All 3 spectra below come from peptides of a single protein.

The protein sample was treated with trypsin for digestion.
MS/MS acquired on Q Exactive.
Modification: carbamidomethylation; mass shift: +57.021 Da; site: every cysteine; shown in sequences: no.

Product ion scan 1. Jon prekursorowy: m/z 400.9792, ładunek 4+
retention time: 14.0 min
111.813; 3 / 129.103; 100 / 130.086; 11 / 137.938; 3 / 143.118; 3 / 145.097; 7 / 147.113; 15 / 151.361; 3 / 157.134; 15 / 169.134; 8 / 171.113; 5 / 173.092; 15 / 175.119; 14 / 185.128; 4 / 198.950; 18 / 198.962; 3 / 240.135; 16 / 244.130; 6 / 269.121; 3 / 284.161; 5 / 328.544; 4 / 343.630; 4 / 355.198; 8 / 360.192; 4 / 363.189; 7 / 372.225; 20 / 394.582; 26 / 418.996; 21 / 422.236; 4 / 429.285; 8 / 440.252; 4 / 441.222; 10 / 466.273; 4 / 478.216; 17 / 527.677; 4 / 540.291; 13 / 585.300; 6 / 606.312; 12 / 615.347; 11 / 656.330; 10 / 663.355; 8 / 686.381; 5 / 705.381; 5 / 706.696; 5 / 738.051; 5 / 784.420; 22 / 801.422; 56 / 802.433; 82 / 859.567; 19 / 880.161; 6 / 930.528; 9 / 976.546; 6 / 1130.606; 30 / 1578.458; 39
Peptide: KTAAVAEKPVKDTDK
ID confidence: secure
Alternatives: n/a
Peak assignments: 147.11 -> y1; 363.19 -> y3; 478.22 -> y4; 606.31 -> y5; 705.38 -> y6; 802.43 -> y7; 930.53 -> y8; 1130.61 -> y10; 615.35 -> y11++; 686.38 -> y13++; 372.23 -> b4; 129.10 -> y1-H2O; 130.09 -> y1-NH3; 244.13 -> y2-H2O; 173.09 -> y3-H2O++; 784.42 -> y7-H2O; 284.16 -> b3-NH3; 355.20 -> b4-NH3; 440.25 -> b9-NH3++; 656.33 -> internal-PVKDTD

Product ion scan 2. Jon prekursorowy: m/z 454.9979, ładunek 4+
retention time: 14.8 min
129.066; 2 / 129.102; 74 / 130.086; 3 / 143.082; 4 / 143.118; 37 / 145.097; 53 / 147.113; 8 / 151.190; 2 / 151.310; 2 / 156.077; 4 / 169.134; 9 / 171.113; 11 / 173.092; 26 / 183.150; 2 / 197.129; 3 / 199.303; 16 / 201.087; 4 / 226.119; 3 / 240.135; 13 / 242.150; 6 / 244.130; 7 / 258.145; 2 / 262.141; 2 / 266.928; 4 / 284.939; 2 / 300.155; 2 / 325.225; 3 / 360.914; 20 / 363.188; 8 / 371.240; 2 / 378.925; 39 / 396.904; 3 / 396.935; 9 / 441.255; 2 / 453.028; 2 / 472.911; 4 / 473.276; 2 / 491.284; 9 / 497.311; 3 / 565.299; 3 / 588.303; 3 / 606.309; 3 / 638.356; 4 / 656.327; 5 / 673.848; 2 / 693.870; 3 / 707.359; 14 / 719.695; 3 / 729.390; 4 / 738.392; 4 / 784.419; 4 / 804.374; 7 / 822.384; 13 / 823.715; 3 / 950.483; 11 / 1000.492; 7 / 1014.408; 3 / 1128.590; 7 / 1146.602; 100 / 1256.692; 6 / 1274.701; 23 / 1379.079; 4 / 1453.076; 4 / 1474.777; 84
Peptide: TAAVAEKPVKDTDKTDK
ID confidence: secure
Alternatives: n/a
Peak assignments: 147.11 -> y1; 262.14 -> y2; 363.19 -> y3; 491.28 -> y4; 606.31 -> y5; 707.36 -> y6; 822.38 -> y7; 950.48 -> y8; 1146.60 -> y10; 1274.70 -> y11; 1474.78 -> y13; 173.09 -> b2; 244.13 -> b3; 129.10 -> y1-H2O; 130.09 -> y1-NH3; 473.28 -> y4-H2O; 588.30 -> y5-H2O; 804.37 -> y7-H2O; 1128.59 -> y10-H2O; 1256.69 -> y11-H2O; 226.12 -> b3-H2O; 145.10 -> a2; 143.08 -> internal-AA; 143.12 -> internal-AV-CO; 169.13 -> internal-PV-CO; 171.11 -> internal-AV; 197.13 -> internal-PV; 201.09 -> internal-AE; 240.14 -> internal-EK-H2O; 242.15 -> internal-AAV; 258.15 -> internal-EK; 300.16 -> internal-VAE; 325.23 -> internal-KPV; 656.33 -> internal-PVKDTD

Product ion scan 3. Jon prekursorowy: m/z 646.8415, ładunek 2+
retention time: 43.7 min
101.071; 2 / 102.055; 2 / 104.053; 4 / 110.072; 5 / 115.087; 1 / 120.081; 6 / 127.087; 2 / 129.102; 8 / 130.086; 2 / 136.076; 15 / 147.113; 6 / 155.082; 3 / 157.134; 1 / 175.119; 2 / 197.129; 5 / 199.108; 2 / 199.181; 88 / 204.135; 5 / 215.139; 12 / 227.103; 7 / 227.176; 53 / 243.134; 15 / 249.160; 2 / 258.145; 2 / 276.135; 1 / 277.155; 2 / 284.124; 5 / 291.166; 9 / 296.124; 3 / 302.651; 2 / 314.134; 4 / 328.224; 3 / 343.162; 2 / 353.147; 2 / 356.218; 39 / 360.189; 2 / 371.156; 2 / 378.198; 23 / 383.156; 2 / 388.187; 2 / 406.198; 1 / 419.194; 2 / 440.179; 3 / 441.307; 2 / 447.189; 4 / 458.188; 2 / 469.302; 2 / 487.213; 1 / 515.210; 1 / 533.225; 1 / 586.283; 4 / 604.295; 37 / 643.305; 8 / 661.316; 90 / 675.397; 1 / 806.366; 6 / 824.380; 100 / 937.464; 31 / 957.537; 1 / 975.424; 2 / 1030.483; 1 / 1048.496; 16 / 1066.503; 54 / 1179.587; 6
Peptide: IIEIYGPESSGK
ID confidence: secure
Alternatives: n/a
Peak assignments: 147.11 -> y1; 204.14 -> y2; 291.17 -> y3; 378.20 -> y4; 604.30 -> y6; 302.65 -> y6++; 661.32 -> y7; 824.38 -> y8; 937.46 -> y9; 1066.50 -> y10; 1179.59 -> y11; 227.18 -> b2; 356.22 -> b3; 469.30 -> b4; 129.10 -> y1-H2O; 130.09 -> y1-NH3; 360.19 -> y4-H2O; 586.28 -> y6-H2O; 643.31 -> y7-H2O; 806.37 -> y8-H2O; 1048.50 -> y10-H2O; 199.18 -> a2; 328.22 -> a3; 441.31 -> a4; 127.09 -> internal-GP-CO; 155.08 -> internal-GP; 199.11 -> internal-PE-CO; 215.14 -> internal-IE-CO; 227.10 -> internal-PE; 243.13 -> internal-IE; 249.16 -> internal-IY-CO; 277.16 -> internal-IY; 284.12 -> internal-GPE; 296.12 -> internal-PES-H2O; 314.13 -> internal-PES; 371.16 -> internal-GPES; 388.19 -> internal-EIY-H2O; 406.20 -> internal-EIY; 447.19 -> internal-YGPE; 458.19 -> internal-PESSG; 102.06 -> E immonium; 136.08 -> Y immonium

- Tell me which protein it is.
  Protein RecA (recA, A0A0B7H0C5, Treponema phagedenis).

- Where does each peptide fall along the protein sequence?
  IIEIYGPESSGK (74-85), KTAAVAEKPVKDTDK (365-379), TAAVAEKPVKDTDKTDK (366-382).

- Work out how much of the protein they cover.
  7%, that is 30 of 419 residues.